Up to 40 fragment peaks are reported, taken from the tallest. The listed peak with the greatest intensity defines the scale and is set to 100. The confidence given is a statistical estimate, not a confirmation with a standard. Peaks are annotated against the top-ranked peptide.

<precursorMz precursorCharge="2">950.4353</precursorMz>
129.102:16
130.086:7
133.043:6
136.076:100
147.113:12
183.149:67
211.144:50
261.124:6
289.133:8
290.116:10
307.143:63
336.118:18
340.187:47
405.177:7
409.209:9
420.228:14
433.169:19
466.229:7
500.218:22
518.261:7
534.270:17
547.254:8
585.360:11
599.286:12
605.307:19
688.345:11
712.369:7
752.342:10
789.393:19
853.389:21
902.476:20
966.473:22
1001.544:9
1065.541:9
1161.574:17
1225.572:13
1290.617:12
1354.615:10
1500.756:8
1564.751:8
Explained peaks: 147.11 -> y1, 307.14 -> y2, 420.23 -> y3, 534.27 -> y4, 605.31 -> y5, 752.34 -> y6, 853.39 -> y7, 966.47 -> y8, 1065.54 -> y9, 1225.57 -> y10, 1354.62 -> y11, 1564.75 -> y13, 336.12 -> b3, 433.17 -> b4, 129.10 -> y1-H2O, 130.09 -> y1-NH3, 289.13 -> y2-H2O, 290.12 -> y2-NH3, 688.35 -> y6-CH4SO, 789.39 -> y7-CH4SO, 902.48 -> y8-CH4SO, 1001.54 -> y9-CH4SO, 1161.57 -> y10-CH4SO, 1290.62 -> y11-CH4SO, 1500.76 -> y13-CH4SO, 405.18 -> a4, 183.15 -> PL-CO internal, 211.14 -> PL internal, 261.12 -> YP internal, 340.19 -> PLE internal, 500.22 -> PLEC[Carbamidomethyl] internal, 599.29 -> PLEC[Carbamidomethyl]V internal, 712.37 -> PLEC[Carbamidomethyl]VL internal, 133.04 -> immonium C(cam), 136.08 -> immonium Y
Proposed peptide: GDYPLEC[Carbamidomethyl]VLTM[Oxidation]ANIC[Carbamidomethyl]K, high
Molecular formula: C80H130N20O27S3
Theoretical neutral mass: 1898.8576 Da
Precursor mass error: -0.8 ppm
Bond coverage: 13 of 15
Source protein: Pyruvate kinase (LOC118281561, A0A2H1V6Z8)
Position in protein: 373-388
Measured neutral mass: 1898.856 Da

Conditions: Species in the dataset: Spodoptera frugiperda and Trichoplusia ni. Experimental condition: strain: Sf21; material: cells; extract: tryptic peptides, high pH reversed-phase prefractionated; method: MaxQuant Andromeda peak list, HCD FTMS. The peptides come from proteins digested with trypsin. The peak lists were processed by MaxQuant, which moves fragments of known charge to their 1+ m/z.